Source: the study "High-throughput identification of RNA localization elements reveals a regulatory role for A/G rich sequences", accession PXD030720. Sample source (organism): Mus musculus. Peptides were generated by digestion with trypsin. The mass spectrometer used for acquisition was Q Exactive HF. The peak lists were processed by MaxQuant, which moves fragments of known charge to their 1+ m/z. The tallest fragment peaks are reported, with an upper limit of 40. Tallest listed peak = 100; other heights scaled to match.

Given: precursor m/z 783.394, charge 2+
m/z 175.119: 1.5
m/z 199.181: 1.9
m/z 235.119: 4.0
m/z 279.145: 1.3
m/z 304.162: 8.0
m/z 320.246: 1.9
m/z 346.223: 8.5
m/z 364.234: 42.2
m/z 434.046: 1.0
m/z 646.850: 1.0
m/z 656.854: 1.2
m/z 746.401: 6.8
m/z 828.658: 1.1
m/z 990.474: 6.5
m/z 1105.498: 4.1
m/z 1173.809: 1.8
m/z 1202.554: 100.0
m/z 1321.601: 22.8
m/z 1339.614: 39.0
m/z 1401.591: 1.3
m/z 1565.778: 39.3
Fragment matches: 1202.554 y10 | 364.234 b3 | 1565.778 precursor | 1339.614 y11 | 1321.601 y11-H2O | 346.223 b3-H2O | 304.162 y2 | 746.401 y6 | 990.474 y8 | 1105.498 y9 | 235.119 int(HP) | 199.181 a2 | 175.119 y1
Shortlist:
1) LIHPDEDISLEER, very strong
PTMs: none
Chemical formula: C67H108N18O25
Calculated mass: 1564.7733 Da
Cleavages seen: 7 of 12
Observed mass: 1564.773 Da